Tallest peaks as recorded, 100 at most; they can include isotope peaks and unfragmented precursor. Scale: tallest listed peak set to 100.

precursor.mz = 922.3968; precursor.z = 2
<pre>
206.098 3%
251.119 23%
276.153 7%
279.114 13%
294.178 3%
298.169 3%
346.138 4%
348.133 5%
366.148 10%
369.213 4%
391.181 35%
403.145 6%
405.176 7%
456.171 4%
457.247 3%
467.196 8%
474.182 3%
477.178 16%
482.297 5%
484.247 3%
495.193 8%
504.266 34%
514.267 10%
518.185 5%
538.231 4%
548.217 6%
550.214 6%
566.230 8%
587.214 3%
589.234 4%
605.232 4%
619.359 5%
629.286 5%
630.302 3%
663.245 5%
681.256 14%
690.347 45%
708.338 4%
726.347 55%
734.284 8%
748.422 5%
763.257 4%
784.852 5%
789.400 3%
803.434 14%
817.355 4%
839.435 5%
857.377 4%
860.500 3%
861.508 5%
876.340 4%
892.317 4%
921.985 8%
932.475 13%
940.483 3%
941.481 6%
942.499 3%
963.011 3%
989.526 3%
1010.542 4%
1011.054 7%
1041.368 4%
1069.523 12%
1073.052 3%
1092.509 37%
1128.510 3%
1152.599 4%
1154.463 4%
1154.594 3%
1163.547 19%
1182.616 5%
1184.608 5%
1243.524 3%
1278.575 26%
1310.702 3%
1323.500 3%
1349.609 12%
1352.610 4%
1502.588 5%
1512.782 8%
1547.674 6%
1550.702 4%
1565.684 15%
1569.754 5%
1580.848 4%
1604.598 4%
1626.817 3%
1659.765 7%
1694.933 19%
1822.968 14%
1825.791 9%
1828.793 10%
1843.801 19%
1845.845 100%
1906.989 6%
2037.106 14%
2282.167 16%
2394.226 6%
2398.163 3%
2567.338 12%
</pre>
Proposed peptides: {"MFSEADAC[Carbamidomethyl]ELWIDEK": 0.99}
Precursor error: -0.8 ppm
Share of listed intensity explained: 45%
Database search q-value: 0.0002
Ions assigned: y2 (276.153); y3 (391.181); y4 (504.266); y5 (690.347); y6 (803.434); y7 (932.475); y8 (1092.509); y9 (1163.547); y10 (1278.575); y11 (1349.609); y13 (1565.684); b2 (279.114); b3 (366.148); b4 (495.193); b5 (566.230); b6 (681.256); b9 (1041.368); b10 (1154.463); y13-H2O (1547.674); b3-H2O (348.133); b4-H2O (477.178); b5-H2O (548.217); b6-H2O (663.245); b7-H2O (734.284); a2 (251.119); a4 (467.196); a5 (538.231); precursor (1843.801); internal-SEAD (403.145)

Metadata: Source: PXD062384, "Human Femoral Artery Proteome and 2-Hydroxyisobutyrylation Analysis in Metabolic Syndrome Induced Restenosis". The sample is from Homo sapiens. The digestion used trypsin. Data acquired on timsTOF Pro. Charge deconvolution was applied to those fragments whose charge was readable.